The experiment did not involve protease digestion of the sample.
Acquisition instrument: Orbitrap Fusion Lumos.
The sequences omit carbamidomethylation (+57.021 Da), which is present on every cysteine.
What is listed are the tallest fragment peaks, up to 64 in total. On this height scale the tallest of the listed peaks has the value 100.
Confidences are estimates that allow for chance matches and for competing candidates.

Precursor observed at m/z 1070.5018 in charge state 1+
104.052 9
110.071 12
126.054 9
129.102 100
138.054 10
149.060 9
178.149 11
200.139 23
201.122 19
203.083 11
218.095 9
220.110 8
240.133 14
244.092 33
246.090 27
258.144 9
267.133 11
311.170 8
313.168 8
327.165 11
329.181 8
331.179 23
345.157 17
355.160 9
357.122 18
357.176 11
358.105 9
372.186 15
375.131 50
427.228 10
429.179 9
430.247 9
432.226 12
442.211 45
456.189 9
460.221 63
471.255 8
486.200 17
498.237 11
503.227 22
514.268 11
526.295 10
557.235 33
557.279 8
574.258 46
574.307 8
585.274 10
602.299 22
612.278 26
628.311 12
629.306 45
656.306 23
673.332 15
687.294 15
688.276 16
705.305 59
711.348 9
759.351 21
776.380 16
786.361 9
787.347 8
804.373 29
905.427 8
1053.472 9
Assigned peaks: immonium M at 104.052, b2 at 203.083, y2 at 267.133, internal AKE-H2O at 311.170, internal AKE at 329.181, b3 at 331.179, internal NMV at 345.157, internal ENM-H2O at 357.122, internal KEN at 372.186, internal ENM at 375.131, a4 at 432.226, b4-H2O at 442.211, b4 at 460.221, internal KENM at 503.227, b5-NH3 at 557.235, b5 at 574.258, b6-H2O at 687.294, b6-NH3 at 688.276, b6 at 705.305, a7 at 776.380, b7-H2O at 786.361, b7-NH3 at 787.347, b7 at 804.373, b8 at 905.427, precursor-NH3 at 1053.472
Potential peptides:
* MAKENMVTF (99%)
Calculated mass: 1069.4936 Da
Share of listed intensity explained: 47%
Backbone bonds with an ion: 7 of 8
Source protein: Phospholipid phosphatase-related protein type 3 (PLPPR3, Q6T4P5)
Observed mass: 1069.495 Da